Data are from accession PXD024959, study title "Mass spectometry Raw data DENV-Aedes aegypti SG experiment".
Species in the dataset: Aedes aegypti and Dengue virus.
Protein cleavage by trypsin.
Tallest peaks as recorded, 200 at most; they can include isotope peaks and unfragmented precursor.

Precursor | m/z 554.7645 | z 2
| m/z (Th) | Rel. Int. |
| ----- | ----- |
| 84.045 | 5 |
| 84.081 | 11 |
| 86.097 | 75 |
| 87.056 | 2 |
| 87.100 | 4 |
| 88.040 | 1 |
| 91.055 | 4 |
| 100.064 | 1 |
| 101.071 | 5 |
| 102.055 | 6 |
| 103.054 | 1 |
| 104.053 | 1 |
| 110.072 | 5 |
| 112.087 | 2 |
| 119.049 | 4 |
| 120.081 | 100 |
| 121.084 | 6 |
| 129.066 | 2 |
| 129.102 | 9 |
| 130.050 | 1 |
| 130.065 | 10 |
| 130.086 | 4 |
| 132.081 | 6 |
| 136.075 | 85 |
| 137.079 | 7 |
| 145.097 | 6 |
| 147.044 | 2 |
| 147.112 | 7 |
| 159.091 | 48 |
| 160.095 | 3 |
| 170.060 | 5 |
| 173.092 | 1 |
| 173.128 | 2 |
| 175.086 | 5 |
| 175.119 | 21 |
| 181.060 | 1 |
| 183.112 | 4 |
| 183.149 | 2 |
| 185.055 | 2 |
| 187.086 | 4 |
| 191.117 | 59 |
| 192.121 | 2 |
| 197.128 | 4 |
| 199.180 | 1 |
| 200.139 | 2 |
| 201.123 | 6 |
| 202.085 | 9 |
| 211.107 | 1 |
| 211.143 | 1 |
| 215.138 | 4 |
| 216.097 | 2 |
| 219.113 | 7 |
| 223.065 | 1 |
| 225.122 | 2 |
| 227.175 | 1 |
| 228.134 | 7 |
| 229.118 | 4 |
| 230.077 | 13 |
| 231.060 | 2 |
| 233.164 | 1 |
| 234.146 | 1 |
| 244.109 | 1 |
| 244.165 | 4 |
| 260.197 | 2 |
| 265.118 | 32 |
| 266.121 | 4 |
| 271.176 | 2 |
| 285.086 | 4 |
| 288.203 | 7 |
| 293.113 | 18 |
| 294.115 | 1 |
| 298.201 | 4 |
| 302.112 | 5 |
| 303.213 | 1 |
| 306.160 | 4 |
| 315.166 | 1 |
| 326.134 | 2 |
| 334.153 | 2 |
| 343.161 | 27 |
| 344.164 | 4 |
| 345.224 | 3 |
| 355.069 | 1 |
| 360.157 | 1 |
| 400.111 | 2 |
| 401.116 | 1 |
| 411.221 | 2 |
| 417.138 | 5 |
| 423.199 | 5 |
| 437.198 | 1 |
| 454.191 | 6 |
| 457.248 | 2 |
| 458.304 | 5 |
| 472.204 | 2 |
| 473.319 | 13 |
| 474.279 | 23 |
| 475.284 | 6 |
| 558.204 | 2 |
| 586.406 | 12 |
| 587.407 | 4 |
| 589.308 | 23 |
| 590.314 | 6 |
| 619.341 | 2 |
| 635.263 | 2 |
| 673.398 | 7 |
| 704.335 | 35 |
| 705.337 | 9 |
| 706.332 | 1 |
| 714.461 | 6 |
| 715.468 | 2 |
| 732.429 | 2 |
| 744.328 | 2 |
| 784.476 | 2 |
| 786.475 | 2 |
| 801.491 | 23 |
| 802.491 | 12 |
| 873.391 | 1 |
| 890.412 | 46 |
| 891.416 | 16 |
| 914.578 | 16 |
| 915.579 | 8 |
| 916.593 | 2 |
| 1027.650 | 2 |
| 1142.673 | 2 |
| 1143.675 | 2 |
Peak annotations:
175.119	y1
288.203	y2
474.279	y3
589.308	y4
704.335	y5
890.412	y6
219.113	b2
271.176	y2-NH3
873.391	y6-NH3
437.198	y6-NH3²⁺
191.117	a2
231.060	internal DD
302.112	internal WD
306.160	internal FW-CO
334.153	internal FW
417.138	internal WDD
86.097	Imm-L/I
88.040	Imm-D
112.087	Imm-R-NH3
120.081	Imm-F
159.091	Imm-W
87.100	Imm-L/I isotope
121.084	Imm-F isotope
160.095	Imm-W isotope
192.121	a2 isotope
475.284	y3 isotope
590.314	y4 isotope
705.337	y5 isotope
891.416	y6 isotope
First choice: AFWDDWIR (confidence 0.99)
Precursor mass error: +0.6 ppm
Share of listed intensity explained: 49%
Cleavages seen: 6 of 7
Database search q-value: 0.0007
Precursor neutral mass: 1107.514 Da